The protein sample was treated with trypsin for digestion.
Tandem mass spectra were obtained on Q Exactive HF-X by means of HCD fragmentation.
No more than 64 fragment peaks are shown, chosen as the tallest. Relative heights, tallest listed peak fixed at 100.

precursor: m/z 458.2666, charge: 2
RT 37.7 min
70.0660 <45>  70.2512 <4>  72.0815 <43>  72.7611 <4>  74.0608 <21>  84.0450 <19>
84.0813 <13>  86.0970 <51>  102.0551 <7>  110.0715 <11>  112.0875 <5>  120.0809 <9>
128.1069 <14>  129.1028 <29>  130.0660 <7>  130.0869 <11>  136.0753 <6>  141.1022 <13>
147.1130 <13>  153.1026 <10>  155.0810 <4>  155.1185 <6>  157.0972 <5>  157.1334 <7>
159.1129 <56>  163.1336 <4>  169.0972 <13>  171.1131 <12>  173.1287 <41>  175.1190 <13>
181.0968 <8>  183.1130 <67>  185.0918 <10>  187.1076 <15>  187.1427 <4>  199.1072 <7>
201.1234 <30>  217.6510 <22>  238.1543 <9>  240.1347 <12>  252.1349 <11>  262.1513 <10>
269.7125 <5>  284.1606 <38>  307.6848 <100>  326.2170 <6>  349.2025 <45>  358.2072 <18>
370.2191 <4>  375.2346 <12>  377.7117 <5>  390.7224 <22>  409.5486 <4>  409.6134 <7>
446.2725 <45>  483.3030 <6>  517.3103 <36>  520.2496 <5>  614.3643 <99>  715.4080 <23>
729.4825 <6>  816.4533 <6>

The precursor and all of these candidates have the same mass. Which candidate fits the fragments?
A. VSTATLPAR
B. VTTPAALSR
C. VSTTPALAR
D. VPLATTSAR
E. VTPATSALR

Choose B, VTTPAALSR. Matched ions (b and y): 3 for A, 11 for B, 3 for C, 2 for D and 6 for E.

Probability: 99%
Fragment annotation:
* 70.0660 = P immonium
* 72.0815 = V immonium
* 74.0608 = T immonium
* 86.0970 = L/I immonium
* 112.0875 = R-NH3 immonium
* 141.1022 = PA-CO internal
* 169.0972 = PA internal
* 171.1131 = TP-CO internal
* 173.1287 = a2
* 175.1190 = y1
* 181.0968 = TP-H2O internal
* 183.1130 = b2-H2O
* 199.1072 = TP internal
* 201.1234 = b2
* 240.1347 = PAA internal
* 262.1513 = y2
* 284.1606 = b3-H2O
* 307.6848 = y6^2
* 349.2025 = y7-H2O^2
* 358.2072 = y7^2
* 375.2346 = y3
* 446.2725 = y4
* 517.3103 = y5
* 614.3643 = y6
* 715.4080 = y7
* 816.4533 = y8